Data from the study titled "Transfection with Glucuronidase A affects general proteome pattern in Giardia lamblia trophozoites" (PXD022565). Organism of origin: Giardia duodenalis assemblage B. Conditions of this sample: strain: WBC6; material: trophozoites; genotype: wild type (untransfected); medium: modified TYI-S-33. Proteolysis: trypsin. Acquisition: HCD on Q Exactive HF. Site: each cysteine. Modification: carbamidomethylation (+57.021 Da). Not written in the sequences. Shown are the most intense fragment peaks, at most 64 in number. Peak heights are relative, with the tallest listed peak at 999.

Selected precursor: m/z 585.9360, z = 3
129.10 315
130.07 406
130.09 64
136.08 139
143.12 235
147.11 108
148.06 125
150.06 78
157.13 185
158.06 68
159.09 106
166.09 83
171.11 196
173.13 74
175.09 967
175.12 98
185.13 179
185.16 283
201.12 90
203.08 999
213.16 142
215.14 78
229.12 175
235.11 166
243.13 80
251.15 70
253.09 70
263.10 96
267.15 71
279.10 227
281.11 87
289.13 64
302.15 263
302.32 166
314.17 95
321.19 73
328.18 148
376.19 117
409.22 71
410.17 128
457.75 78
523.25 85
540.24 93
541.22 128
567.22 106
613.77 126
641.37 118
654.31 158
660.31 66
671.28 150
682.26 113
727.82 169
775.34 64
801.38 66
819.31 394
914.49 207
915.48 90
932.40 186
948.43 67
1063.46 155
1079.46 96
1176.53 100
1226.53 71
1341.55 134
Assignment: MAVLDFFLHDCKME - high
PTMs: only the fixed ones; Calculated mass: 1754.7830 Da; Error: +1.8 ppm; Share of listed intensity explained: 63%; Bonds covered: 11 of 13; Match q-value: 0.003; Species: Giardia duodenalis; Precursor neutral mass: 1754.786 Da; Order not fixed by the main ion series: M1-A2, C11-K12
Marked peaks: 143.12 = int. AV-CO, 148.06 = y1, 171.11 = int. AV, 175.09 = a2, 185.16 = int. VL-CO, 201.12 = int. LD-CO, 203.08 = b2, 213.16 = int. VL, 229.12 = int. LD, 235.11 = int. DF-CO, 251.15 = int. LH, 253.09 = int. HD, 263.10 = int. DF, 279.10 = y2, 289.13 = int. CK, 302.15 = b3, 328.18 = int. VLD, 376.19 = int. LDF, 410.17 = y6(2+), 523.25 = int. LDFF, 540.24 = y8(2+), 541.22 = int. HDCK, 567.22 = y4, 613.77 = y9(2+), 671.28 = y10(2+), 682.26 = y5, 727.82 = y11(2+), 819.31 = y6, 932.40 = y7, 1079.46 = y8, 1226.53 = y9, 1341.55 = y10